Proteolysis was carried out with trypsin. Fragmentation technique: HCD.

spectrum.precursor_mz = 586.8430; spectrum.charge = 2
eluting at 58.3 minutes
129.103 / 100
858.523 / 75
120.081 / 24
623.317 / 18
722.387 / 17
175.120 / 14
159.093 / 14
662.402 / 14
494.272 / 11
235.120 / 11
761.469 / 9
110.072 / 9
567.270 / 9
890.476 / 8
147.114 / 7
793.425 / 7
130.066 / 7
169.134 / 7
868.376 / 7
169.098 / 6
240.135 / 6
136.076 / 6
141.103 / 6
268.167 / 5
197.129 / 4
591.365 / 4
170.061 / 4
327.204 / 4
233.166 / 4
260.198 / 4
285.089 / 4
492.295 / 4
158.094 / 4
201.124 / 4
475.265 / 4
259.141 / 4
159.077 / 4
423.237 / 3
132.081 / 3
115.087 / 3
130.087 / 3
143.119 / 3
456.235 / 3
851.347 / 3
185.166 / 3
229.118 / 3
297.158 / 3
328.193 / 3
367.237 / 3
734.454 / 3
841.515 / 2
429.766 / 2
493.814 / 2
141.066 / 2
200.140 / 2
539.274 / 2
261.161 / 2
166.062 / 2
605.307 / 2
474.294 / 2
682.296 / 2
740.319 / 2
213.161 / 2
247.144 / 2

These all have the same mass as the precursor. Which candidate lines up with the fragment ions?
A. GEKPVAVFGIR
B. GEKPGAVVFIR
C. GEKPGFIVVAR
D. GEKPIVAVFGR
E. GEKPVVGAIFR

A fits best.

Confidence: 99%
Fragment matches: {"y8": 858.523, "imm F": 120.081, "y1": 175.120, "y6": 662.402, "y7": 761.469, "int. PVA": 268.167, "y5": 591.365, "y4": 492.295, "y1-NH3": 158.094, "y4-NH3": 475.265, "a2": 159.077, "b3-H2O": 297.158, "int. PVAV": 367.237, "y8++": 429.766, "y9++": 493.814, "b5-H2O++": 247.144}